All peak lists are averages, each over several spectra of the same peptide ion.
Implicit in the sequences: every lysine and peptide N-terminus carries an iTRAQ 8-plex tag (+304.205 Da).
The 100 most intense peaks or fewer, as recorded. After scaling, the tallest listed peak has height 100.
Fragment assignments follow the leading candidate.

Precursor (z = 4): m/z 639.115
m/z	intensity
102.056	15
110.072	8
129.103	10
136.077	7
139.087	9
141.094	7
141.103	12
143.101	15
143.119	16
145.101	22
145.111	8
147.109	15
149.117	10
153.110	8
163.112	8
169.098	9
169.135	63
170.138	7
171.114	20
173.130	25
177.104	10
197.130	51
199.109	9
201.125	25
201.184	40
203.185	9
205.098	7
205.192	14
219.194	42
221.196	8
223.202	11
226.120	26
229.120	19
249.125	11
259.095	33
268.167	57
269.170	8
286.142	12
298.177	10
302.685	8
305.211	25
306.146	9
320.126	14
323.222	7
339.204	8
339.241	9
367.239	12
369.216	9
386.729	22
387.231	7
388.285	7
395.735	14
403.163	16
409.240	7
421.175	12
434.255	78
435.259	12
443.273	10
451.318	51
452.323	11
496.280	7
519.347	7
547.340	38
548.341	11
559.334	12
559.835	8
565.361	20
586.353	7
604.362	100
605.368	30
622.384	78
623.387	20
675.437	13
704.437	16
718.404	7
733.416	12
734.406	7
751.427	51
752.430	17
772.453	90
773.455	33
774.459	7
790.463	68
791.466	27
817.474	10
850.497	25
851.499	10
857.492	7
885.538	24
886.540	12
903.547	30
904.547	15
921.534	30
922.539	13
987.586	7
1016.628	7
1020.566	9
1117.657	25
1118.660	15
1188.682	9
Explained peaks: y1 (451.318); y2 (565.361); y3 (622.384); y4 (751.427); y5 (850.497); y6 (921.534); y8 (1117.657); y8++ (559.334); b1 (434.255); b2 (547.340); b3 (604.362); b5 (790.463); b6 (903.547); b7 (1016.628); b9 (1188.682); y4-H2O (733.416); y4-NH3 (734.406); b3-H2O (586.353); b5-H2O (772.453); b6-H2O (885.538); a2 (519.347); int(LG-CO) (143.119); int(PV-CO) (169.135); int(LG) (171.114); int(SI-CO) (173.130); int(GF-CO) (177.104); int(PV) (197.130); int(TP) (199.109); int(SI) (201.125); int(GF) (205.098); int(ID) (229.120); int(FT) (249.125); int(PVA) (268.167); int(IDG) (286.142); int(TPV) (298.177); int(GFT) (306.146); int(DGF) (320.126); int(PVAV) (367.239); int(TPVA) (369.216); int(DGFT) (421.175); int(PVAVE) (496.280); immonium E (102.056); cleaved tag (305.211); int(PV-CO) M+1 (170.138); int(PVA) M+1 (269.170); b1 M+1 (435.259); y1 M+1 (452.323); b2 M+1 (548.341); y8++ M+1 (559.835); b3 M+1 (605.368); y3 M+1 (623.387); y4 M+1 (752.430); b5-H2O M+1 (773.455); b5-H2O M+2 (774.459); b5 M+1 (791.466); y5 M+1 (851.499); b6-H2O M+1 (886.540); b6 M+1 (904.547); y6 M+1 (922.539); y8 M+1 (1118.660)
Putative peptide: ELGVSIIDGFTPVAVEGNK
Assignment confidence: 99%
Could also be: nothing close
Mods: only the fixed ones; Elemental formula: C101[13C]14H189N27[15N]2O35; Monoisotopic mass: 2552.4311 Da; Explained intensity: 74%; Cleavages seen: 14 of 18; Protein: NAD-dependent dihydropyrimidine dehydrogenase subunit PreT (preT, P76440); Stretches of unproven order: V4-S5, D8-G9, F10-T11, P12-V13

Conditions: Source organism: Escherichia coli. The fragmentation method was HCD.